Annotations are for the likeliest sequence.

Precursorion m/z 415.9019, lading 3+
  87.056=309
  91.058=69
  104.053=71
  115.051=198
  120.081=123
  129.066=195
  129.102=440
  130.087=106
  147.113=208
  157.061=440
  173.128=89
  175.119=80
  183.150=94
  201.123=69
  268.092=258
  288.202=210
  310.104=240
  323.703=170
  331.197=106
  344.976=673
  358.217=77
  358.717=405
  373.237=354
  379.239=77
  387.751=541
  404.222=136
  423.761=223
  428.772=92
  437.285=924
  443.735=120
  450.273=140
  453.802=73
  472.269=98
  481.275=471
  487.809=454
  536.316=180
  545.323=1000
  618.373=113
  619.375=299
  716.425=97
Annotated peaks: 87.056 (immonium N), 129.066 (a1), 129.102 (y1-H2O), 130.087 (y1-NH3), 147.113 (y1), 157.061 (b1), 173.128 (internal-TV-CO), 201.123 (internal-TV), 379.239 (y6-NH3++), 387.751 (y6++), 428.772 (y7-NH3++), 437.285 (y7++), 487.809 (y8++), 536.316 (y9-H2O++), 545.323 (y9++)
Rank 1: (+42.01)-NDTVTIRTRK (0.75); or (+42.01)-NDTVTLRTRK (0.20)
These differ only by I and L, which have the same mass.

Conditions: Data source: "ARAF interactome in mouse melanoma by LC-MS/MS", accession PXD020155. The sample comes from Mus musculus. Recorded for this sample: strain: NRAS-mutated mouse melanoma cells; material: cultured melanoma cells; medium: HAM F-12 with 10% fetal bovine serum; extract: anti-ARAF immunoprecipitation, on-bead tryptic digest. The sample was digested using trypsin. Mass spectrometer: Q Exactive HF-X. Fragmentation method: HCD.